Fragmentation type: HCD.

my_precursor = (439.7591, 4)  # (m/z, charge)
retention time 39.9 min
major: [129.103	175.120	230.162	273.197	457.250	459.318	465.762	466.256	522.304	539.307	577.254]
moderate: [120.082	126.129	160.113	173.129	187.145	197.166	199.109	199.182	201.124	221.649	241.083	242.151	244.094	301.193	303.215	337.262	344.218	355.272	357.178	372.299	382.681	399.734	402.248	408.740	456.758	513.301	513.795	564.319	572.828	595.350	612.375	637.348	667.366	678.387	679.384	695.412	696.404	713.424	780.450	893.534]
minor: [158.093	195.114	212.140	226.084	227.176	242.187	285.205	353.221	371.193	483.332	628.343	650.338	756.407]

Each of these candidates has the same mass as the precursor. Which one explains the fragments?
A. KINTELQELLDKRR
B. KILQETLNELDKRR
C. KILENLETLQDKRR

Choose B, KILQETLNELDKRR. Matched fragment ions of the b and y series: 5 for A, 14 for B and 5 for C.

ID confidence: 99%
Fragment matches:
158.093 y1-NH3
175.120 y1
199.182 int IL-CO
221.649 y3-NH3 2+
226.084 int NE-H2O
227.176 int IL
230.162 y3 2+
242.151 int LQ
242.187 b2
244.094 int NE
285.205 int KR
337.262 b3-H2O
344.218 y5 2+
355.272 b3
357.178 int LNE
371.193 int LQE
399.734 y6-H2O 2+
408.740 y6 2+
456.758 y7-H2O 2+
457.250 y7-NH3 2+
459.318 y3
465.762 y7 2+
483.332 b4
513.301 y8-H2O 2+
513.795 y8-NH3 2+
522.304 y8 2+
564.319 y9-NH3 2+
572.828 y9 2+
595.350 b5-NH3
612.375 b5
628.343 y10-H2O 2+
637.348 y10 2+
695.412 b6-H2O
713.424 b6
Probable second peptide in the scan: PESLLLQHNLR/3 at m/z 440.59, with y3 402.248, y4 539.307, y5 667.366, y6 780.450, y7 893.534